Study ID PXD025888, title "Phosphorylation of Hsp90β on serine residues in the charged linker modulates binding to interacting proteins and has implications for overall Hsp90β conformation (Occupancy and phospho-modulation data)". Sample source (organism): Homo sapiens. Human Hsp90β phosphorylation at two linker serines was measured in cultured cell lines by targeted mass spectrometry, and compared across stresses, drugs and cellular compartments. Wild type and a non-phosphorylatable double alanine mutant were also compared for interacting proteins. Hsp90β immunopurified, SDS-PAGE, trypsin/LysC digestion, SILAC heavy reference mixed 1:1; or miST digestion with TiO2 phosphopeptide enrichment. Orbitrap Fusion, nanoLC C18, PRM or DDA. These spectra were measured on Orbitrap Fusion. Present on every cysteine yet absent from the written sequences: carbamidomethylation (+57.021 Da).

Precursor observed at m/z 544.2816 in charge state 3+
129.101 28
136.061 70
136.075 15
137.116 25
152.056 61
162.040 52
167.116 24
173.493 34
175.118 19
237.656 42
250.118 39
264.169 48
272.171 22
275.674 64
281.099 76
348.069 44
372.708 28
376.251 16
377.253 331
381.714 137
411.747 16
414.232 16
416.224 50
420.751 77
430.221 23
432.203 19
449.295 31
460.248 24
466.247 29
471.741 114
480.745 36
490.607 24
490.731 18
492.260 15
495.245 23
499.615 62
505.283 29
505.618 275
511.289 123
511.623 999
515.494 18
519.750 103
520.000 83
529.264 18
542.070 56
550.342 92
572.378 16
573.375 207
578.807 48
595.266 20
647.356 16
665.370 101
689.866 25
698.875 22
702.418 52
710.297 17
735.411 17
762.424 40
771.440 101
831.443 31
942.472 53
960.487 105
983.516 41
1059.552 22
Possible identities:
1. R(+10)PLPVES(ph)PDTQR(+10)K(+8): 0.99
Modifications: a heavy SILAC label on R1, phosphorylation on S7, a heavy SILAC label on R12 and a heavy SILAC label on K13
Chemical formula: C47[13C]18H112N11[15N]10O24P
Explained intensity: 60%
Taxon: Homo sapiens
Ions assigned: 137.116 -> y1-H2O, 237.656 -> b4(2+), 264.169 -> b2, 275.674 -> y4(2+), 372.708 -> y6-H2O(2+), 377.253 -> b3, 381.714 -> y6(2+), 416.224 -> y7-H3PO4(2+), 449.295 -> y3, 480.745 -> y8-H3PO4(2+), 492.260 -> b9-H3PO4(2+), 511.623 -> p-H3PO4(3+), 550.342 -> y4, 573.375 -> b5, 578.807 -> y10-H3PO4(2+), 647.356 -> y5-H2O, 665.370 -> y5, 689.866 -> b12-H3PO4(2+), 702.418 -> b6, 762.424 -> y6, 771.440 -> b7-H3PO4, 831.443 -> y7-H3PO4, 960.487 -> y8-H3PO4, 983.516 -> b9-H3PO4, 1059.552 -> y9-H3PO4